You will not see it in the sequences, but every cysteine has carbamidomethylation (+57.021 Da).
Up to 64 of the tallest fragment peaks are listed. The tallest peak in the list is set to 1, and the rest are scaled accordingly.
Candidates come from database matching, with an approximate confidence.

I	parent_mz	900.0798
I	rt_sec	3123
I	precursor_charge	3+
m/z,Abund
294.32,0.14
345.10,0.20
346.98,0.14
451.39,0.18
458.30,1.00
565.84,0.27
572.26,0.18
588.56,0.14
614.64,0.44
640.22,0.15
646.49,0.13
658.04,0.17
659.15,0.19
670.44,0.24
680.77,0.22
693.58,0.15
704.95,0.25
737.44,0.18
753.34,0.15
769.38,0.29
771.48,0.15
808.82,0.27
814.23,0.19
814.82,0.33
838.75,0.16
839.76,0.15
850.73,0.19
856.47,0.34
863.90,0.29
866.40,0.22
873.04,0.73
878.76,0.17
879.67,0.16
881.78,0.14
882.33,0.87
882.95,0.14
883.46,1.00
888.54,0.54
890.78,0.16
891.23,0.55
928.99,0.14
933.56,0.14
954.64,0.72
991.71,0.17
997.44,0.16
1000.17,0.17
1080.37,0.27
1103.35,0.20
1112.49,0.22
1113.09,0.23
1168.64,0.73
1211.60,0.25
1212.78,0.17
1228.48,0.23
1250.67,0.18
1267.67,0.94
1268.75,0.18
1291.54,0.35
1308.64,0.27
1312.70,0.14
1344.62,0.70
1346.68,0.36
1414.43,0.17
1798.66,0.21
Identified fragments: 458.30 is y4; 769.38 is y7; 883.46 is y8; 954.64 is y9; 1168.64 is y11; 1267.67 is y12; 928.99 is y18^2+; 997.44 is y19^2+; 737.44 is y21^3+; 838.75 is y24^3+; 873.04 is b17^2+; 866.40 is y8-17; 1250.67 is y12-17; 572.26 is b6-18; 1228.48 is b12-17; 863.90 is b17-18^2+; 1000.17 is b20-18^2+; 814.82 is b16-18^2+ or b16-17^2+; 1268.75 is y12 13C
Assignment: QGSSETDHM(+15.99)ANASVVDVANSSHPTLK
Confidence: very likely
Modifications: oxidation on M9 | Formula: C109H176N34O44S | Theoretical neutral mass: 2697.2300 Da | Explained intensity: 42% | Backbone bonds with an ion: 10 of 25 | Observed mass: 2697.218 Da

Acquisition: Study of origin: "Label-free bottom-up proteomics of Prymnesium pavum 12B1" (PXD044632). Origin (species): Prymnesium parvum. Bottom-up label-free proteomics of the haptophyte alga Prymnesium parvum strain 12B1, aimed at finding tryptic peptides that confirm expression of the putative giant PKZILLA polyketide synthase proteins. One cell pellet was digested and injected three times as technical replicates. Experimental condition: strain: 12B1; material: lyophilized cell pellet; extract: tryptic peptides (urea/SDS lysate). Enzyme used for proteolysis: trypsin. Peptides were fragmented with CID and the spectra were recorded on Orbitrap Fusion. Fragment tolerance: 0.5 m/z.